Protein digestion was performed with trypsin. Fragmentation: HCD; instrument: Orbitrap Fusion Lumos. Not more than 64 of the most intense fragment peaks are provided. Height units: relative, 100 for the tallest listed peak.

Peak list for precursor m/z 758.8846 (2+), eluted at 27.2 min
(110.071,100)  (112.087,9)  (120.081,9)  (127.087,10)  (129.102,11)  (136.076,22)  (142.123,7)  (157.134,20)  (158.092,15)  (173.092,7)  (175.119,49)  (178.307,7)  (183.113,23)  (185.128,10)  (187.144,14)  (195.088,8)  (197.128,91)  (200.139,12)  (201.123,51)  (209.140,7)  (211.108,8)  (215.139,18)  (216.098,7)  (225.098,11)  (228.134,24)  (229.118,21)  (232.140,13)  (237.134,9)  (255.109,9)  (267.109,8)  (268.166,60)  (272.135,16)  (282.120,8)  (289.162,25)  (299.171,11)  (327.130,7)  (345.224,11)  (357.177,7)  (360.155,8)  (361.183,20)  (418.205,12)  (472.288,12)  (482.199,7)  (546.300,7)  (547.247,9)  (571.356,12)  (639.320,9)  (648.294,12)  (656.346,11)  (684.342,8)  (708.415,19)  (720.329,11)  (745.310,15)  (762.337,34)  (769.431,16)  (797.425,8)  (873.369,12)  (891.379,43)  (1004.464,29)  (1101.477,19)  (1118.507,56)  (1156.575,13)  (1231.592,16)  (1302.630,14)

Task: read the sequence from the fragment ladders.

The precursor ion at m/z 758.8846 carries charge 2+, so its neutral mass is 1515.755 Da.

y fragments, read from the C-terminus, starting with one water and one proton (19.018):
y1 175.119: +156.101 = R
y2 289.162: +114.043 = N
y3 418.205: +129.043 = E
y4 547.247: +129.042 = E
y5 648.294: +101.047 = T
y6 762.337: +114.043 = N
y7 891.379: +129.042 = E
y8 1004.464: +113.085 = L/I
y9 1118.507: +114.043 = N
y10 1231.592: +113.085 = L/I
y11 1302.630: +71.038 = A
From the final y ion to the whole peptide (MH+): 214.13 = a gap (could be L/I + T, in either order)

From these steps alone: {214.13}ALNLENTEENR. Each L may be isoleucine.

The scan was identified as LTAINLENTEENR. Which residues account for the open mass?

214.13 Da is LT, whose residues add up to 214.132.
Total: 1515.753 Da calculated, 1515.755 Da from the precursor.

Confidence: 99%
Interpreted peaks:
* 197.128 = b2-H2O
* 268.166 = b3-H2O
* 1118.507 = y9
* 175.119 = y1
* 891.379 = y7
* 762.337 = y6
* 1004.464 = y8
* 289.162 = y2
* 228.134 = int(IN)
* 157.134 = int(AI-CO)
* 1101.477 = y9-NH3
* 215.139 = b2
* 1231.592 = y10
* 272.135 = y2-NH3
* 158.092 = y1-NH3
* 745.310 = y6-NH3
* 1302.630 = y11
* 187.144 = a2
* 418.205 = y3
* 648.294 = y5
* 200.139 = int(IN-CO)
* 873.369 = y7-H2O
* 299.171 = int(AIN)
* 185.128 = int(AI)
* 112.087 = Imm-R-NH3
* 547.247 = y4
* 173.092 = int(TA)
* 216.098 = int(NT)
* 357.177 = int(NLE)